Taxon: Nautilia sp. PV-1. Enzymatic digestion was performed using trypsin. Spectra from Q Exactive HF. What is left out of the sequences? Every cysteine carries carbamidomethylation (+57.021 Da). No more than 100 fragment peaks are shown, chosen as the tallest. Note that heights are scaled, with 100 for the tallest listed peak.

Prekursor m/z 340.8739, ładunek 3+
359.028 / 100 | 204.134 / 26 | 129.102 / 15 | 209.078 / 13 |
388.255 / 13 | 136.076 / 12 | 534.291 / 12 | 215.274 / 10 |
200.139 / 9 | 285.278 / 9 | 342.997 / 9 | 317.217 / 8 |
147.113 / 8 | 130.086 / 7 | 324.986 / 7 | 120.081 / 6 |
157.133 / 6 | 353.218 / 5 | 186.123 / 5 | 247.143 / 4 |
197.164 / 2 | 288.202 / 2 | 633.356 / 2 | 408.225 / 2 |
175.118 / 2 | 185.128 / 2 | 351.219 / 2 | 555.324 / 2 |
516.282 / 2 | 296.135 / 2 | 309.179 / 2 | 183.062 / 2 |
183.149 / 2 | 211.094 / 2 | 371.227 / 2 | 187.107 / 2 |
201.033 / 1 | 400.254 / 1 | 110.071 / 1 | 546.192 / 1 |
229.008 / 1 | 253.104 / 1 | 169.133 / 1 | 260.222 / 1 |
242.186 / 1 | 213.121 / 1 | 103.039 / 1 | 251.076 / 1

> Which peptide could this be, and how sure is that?
- KLEYVAIGK (confident)

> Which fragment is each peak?
129.102 [y1-H2O], 130.086 [y1-NH3], 136.076 [immonium Y], 147.113 [y1], 186.123 [y2-H2O], 187.107 [y2-NH3], 204.134 [y2], 242.186 [b2], 317.217 [y3], 353.218 [b3-H2O], 371.227 [b3], 388.255 [y4], 516.282 [b4-H2O], 534.291 [b4], 633.356 [b5]

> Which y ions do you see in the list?
y1, y2, y3 and y4.

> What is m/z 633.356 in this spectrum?
m/z 633.356 is due to b5, that is, the first 5 residues (KLEYV), charge 1+.

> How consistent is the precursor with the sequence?
Against the calculated m/z of 340.8745, the error is -1.6 ppm.